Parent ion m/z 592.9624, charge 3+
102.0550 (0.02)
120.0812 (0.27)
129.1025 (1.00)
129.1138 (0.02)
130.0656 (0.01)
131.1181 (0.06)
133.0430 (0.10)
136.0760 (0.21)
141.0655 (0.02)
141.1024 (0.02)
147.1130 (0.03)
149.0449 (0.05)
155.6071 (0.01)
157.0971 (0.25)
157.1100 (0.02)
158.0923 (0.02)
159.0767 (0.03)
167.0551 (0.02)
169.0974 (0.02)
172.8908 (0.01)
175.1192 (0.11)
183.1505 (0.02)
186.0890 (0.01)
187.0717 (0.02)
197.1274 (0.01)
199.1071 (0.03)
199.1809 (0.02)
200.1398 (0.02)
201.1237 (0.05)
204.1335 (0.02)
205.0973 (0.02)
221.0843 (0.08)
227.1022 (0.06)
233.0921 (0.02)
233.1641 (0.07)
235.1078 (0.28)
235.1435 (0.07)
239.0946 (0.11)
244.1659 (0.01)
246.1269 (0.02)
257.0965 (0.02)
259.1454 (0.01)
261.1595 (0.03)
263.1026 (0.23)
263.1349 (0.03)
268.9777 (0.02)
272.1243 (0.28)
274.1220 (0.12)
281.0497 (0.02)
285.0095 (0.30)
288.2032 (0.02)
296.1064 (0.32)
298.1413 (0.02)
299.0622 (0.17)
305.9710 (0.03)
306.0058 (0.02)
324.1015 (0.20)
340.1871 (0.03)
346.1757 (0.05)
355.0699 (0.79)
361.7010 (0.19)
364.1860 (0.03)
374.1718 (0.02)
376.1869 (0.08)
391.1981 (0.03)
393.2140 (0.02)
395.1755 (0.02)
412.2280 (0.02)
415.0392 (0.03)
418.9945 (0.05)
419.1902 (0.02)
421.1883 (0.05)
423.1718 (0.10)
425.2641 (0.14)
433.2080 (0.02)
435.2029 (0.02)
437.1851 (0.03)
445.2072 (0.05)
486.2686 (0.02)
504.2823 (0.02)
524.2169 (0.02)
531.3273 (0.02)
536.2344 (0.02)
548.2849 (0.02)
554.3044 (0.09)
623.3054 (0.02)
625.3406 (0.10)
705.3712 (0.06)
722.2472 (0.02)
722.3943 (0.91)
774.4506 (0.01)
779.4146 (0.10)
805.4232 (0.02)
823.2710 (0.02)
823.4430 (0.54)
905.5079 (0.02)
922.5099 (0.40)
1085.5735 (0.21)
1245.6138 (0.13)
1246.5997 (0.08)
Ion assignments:
175.1192	y1
288.2032	y2
425.2641	y3
554.3044	y4
625.3406	y5
722.3943	y6
361.7010	y6++
823.4430	y7
412.2280	y7++
922.5099	y8
1085.5735	y9
1245.6138	y10
623.3054	y10++
157.0971	b2
272.1243	b3
419.1902	b4
157.1100	y1-H2O
158.0923	y1-NH3
705.3712	y6-NH3
129.1025	a2
391.1981	a4
141.1024	int PA-CO
169.0974	int PA
199.1071	int TP
201.1237	int VT
233.1641	int FL-CO
235.1078	int DF-CO
246.1269	int LC[Carbamidomethyl]-CO
261.1595	int FL
263.1026	int DF
274.1220	int LC[Carbamidomethyl]
296.1064	int C[Carbamidomethyl]Y-CO
298.1413	int PAE
324.1015	int C[Carbamidomethyl]Y
346.1757	int YVT-H2O
364.1860	int YVT
376.1869	int DFL
421.1883	int FLC[Carbamidomethyl]
423.1718	int C[Carbamidomethyl]YV
437.1851	int LC[Carbamidomethyl]Y
524.2169	int C[Carbamidomethyl]YVT
548.2849	int PAEHL
102.0550	imm E
120.0812	imm F
129.1138	imm R
133.0430	imm C(cam)
136.0760	imm Y
Likeliest peptide: GVDFLC[Carbamidomethyl]YVTPAEHLR [99%]
Modifications: carbamidomethylation on C6
Elemental formula: C80H121N21O23S
Precursor error: -0.6 ppm
Matched intensity: 72%
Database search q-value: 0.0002
Source protein: Phosphomethylpyrimidine synthase (thiC, Q186R0)
Residues the ladder does not order: G1-V2

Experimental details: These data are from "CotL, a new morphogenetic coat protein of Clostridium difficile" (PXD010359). Taxonomy: Clostridioides difficile 630. Protease: trypsin. Instrument: Q Exactive HF (fragmentation by HCD).